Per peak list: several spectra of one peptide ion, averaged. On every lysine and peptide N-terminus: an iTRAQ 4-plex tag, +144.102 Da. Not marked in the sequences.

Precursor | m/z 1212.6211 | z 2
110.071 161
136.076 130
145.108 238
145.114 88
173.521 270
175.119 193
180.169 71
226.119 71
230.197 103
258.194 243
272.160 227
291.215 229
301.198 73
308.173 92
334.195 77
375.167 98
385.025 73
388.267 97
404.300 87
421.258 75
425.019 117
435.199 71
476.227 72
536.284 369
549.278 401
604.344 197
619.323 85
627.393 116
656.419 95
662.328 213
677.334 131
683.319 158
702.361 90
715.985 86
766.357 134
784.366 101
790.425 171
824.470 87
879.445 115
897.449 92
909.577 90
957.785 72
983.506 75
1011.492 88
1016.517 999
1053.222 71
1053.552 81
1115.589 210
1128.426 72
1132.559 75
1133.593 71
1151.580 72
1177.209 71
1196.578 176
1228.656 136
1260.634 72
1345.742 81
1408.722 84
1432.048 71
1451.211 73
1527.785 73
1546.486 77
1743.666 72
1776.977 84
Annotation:
175.119	y1
549.278	y4
677.334	y5
790.425	y6
1016.517	y8
1115.589	y9
1228.656	y10
1527.785	y13
258.194	b1
421.258	b2
536.284	b3
683.319	b4
784.366	b5
897.449	b6
1011.492	b7
1196.578	b9
1408.722	b11
435.199	y3-NH3
619.323	b4-CH4SO
766.357	b5-H2O
879.445	b6-H2O
230.197	a1
983.506	a7
226.119	int. QP
375.167	int. PYN
136.076	imm Y
145.108	tag ion
Proposed sequence: IYDM[Oxidation]TINNALVPEIQPYNR, firm
Modified residues: oxidation on M4
Backbone bonds with an ion: 14 of 18

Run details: Sample organism: Plasmodium falciparum. Tandem mass spectra were obtained by HCD.